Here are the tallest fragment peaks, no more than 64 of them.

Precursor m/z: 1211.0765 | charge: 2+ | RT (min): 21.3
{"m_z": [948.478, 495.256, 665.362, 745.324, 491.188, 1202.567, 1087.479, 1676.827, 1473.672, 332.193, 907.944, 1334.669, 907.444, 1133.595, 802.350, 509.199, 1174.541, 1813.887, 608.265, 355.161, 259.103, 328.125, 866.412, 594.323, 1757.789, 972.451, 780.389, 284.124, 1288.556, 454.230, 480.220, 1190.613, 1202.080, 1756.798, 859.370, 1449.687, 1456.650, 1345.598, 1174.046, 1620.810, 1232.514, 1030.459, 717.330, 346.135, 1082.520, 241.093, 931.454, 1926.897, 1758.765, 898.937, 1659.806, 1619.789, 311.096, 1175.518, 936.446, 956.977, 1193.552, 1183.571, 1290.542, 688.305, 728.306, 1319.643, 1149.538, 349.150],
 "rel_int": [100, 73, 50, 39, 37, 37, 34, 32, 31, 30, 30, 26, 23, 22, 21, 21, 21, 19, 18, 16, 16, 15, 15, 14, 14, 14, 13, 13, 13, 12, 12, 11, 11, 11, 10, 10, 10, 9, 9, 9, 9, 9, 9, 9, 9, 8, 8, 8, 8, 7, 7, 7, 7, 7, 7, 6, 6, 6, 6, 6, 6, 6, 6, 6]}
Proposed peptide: [Carbamidomethyl]-NSSYVHGGLDSNGKPADAVYGQK [0.75]
Precursor neutral mass: 2420.138 Da
Peak labels:
- y9, 948.478
- y4, 495.256
- y6, 665.362
- b6, 745.324
- b4-H2O, 491.188
- parent-NH3^2+, 1202.567
- b10, 1087.479
- y17, 1676.827
- b14, 1473.672
- y3, 332.193
- y18^2+ isotope, 907.944
- y13, 1334.669
- y18^2+, 907.444
- y11, 1133.595
- b7, 802.350
- b4, 509.199
- y18, 1813.887
- b5, 608.265
- internal PADA, 355.161
- b2, 259.103
- b3-H2O, 328.125
- y5, 594.323
- b17 isotope, 1757.789
- b9, 972.451
- y7, 780.389
- internal PAD, 284.124
- b12, 1288.556
- internal PADAV, 454.230
- parent-H2O^2+, 1202.080
- b17, 1756.798
- b8, 859.370
- y14, 1449.687
- b14-NH3, 1456.650
- a6, 717.330
- b3, 346.135
- b2-H2O, 241.093
- y9-NH3, 931.454
- b19, 1926.897
- y18-NH3^2+, 898.937
- y17-NH3, 1659.806
- y16, 1619.789
- y19^2+, 956.977
- b6-NH3, 728.306
- internal YGQ, 349.150

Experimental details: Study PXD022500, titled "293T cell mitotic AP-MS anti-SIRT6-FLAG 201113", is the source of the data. Species sampled: Homo sapiens. Cleaved with trypsin. Acquired on Q Exactive HF with HCD.